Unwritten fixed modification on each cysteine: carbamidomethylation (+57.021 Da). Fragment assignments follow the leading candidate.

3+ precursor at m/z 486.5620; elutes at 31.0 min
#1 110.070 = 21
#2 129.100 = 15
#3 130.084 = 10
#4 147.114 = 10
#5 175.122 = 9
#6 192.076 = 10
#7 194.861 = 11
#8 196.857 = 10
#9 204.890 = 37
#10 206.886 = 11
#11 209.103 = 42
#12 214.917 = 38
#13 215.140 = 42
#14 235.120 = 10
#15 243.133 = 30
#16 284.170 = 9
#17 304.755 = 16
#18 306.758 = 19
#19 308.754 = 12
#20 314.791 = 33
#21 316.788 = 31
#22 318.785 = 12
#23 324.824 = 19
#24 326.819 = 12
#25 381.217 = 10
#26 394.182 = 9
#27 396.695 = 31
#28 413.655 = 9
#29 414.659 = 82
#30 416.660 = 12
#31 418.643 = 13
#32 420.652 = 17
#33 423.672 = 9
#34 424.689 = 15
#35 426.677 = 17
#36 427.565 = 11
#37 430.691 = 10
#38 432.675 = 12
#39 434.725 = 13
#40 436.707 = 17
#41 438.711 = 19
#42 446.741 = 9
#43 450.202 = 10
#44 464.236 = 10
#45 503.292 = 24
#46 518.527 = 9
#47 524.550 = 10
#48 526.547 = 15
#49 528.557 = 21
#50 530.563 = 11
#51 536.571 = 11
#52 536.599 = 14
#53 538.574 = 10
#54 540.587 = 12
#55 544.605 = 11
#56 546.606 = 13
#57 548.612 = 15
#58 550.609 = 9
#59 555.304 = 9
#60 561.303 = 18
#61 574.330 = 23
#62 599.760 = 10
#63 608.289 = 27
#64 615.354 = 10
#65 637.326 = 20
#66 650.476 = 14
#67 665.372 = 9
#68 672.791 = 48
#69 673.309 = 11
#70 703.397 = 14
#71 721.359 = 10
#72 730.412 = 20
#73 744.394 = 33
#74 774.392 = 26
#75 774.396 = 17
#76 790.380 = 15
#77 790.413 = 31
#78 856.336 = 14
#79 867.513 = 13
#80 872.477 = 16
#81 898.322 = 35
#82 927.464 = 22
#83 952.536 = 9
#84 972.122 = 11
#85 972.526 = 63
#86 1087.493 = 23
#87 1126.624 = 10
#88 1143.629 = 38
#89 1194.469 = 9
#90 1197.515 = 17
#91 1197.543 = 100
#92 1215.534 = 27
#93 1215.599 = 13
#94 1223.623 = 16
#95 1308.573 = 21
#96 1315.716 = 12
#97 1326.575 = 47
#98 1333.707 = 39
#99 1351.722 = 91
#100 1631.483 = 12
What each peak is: 1197.54 y10-H2O | 672.79 y11²⁺ | 1326.58 y11-H2O | 215.14 a2 | 790.41 y7 | 243.13 b2 | 1215.53 y10 | 608.29 y10²⁺ | 503.29 y4 | 1087.49 y9 | 574.33 y5 | 927.46 y8 | 110.07 imm(H) | 464.24 y8²⁺ | 599.76 y10-NH3²⁺ | 175.12 y1
Peptide matches:
  LEQCHSEASLQR: 99%
Share of listed intensity explained: 25% | Neutral mass: 1456.664 Da | Stretches of unproven order: S6-E7, S9-Q11

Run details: The study's record names Pan troglodytes and Pongo pygmaeus. Sample details: material: sperm cells. Cleavage enzyme: trypsin. Mass spectrometer used: Orbitrap Fusion.